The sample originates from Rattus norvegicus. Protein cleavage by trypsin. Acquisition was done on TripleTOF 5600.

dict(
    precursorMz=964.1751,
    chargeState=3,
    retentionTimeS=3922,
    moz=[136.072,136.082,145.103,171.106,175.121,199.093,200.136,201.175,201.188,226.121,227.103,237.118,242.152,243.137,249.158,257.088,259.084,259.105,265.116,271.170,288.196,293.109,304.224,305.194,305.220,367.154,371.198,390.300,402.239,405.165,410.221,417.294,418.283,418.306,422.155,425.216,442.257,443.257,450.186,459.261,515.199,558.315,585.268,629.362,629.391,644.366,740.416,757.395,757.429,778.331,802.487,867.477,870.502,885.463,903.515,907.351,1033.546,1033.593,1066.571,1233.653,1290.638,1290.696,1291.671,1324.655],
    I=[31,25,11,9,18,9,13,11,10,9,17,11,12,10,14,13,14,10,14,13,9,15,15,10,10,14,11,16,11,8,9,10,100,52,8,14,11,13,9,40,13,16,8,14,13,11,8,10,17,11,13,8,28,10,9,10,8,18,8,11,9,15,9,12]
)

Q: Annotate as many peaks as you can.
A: [(175.121, "y1"), (402.239, "y3"), (459.261, "y4"), (629.362, "y6"), (757.429, "y7"), (870.502, "y8"), (1033.593, "y9"), (1233.653, "y11"), (1290.696, "y12"), (903.515, "b6"), (1066.571, "b7"), (1324.655, "b9"), (740.416, "y7-17"), (390.300, "a1"), (422.155, "int YEE")]

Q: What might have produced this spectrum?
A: (itraq8)-LPEGTTYEEYLGAEYLQAVGNIR [99%]

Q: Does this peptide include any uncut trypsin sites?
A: No missed sites.

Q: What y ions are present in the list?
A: y1, y3, y4, y6, y7, y8, y9, y11 and y12.

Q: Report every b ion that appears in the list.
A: b6, b7 and b9.